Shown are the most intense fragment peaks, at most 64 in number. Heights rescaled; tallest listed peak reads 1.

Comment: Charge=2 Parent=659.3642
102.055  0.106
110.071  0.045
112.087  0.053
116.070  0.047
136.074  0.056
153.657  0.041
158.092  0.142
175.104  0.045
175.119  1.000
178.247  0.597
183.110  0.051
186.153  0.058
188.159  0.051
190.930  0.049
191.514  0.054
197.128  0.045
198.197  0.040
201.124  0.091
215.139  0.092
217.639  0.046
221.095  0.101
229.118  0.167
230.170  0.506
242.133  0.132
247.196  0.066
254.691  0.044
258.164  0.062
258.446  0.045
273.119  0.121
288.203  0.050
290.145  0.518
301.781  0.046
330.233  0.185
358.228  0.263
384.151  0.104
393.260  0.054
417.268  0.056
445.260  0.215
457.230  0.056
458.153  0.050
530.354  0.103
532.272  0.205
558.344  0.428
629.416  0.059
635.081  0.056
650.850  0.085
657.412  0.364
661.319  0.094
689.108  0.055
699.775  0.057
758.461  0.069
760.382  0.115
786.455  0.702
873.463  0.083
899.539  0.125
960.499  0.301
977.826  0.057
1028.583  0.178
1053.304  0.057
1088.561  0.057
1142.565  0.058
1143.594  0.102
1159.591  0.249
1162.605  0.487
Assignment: [+229.1629]-QSLVELEDR (prob. 99%)
Mods: a TMT 6/10/11-plex tag on the N-terminus | Molecular formula: C53[13C]4H97N14[15N]O20 | Bond coverage: 8 of 8 | Source protein: Ras-related protein Rab-20 (RAB20, Q9NX57) | Position in protein: 86-94 | Organism: Homo sapiens
Assignments: 102.055 -> immonium E, 112.087 -> immonium R-NH3, 158.092 -> y1-NH3+, 175.119 -> y1+, 201.124 -> internal SL, 229.118 -> internal VE, 230.170 -> tag ion, 273.119 -> y2-NH3+, 290.145 -> y2+, 330.233 -> a1+, 358.228 -> b1+, 417.268 -> a2+, 445.260 -> b2+, 530.354 -> a3+, 532.272 -> y4+, 558.344 -> b3+, 629.416 -> a4+, 650.850 -> precursor-NH3++, 657.412 -> b4+, 661.319 -> y5+, 758.461 -> a5+, 760.382 -> y6+, 786.455 -> b5+, 873.463 -> y7+, 899.539 -> b6+, 960.499 -> y8+, 1028.583 -> b7+

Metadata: This sample is of Homo sapiens origin. Conditions of this sample: material: secretome (cell culture supernatant). Cleavage enzyme: trypsin. Acquisition was done on Q Exactive.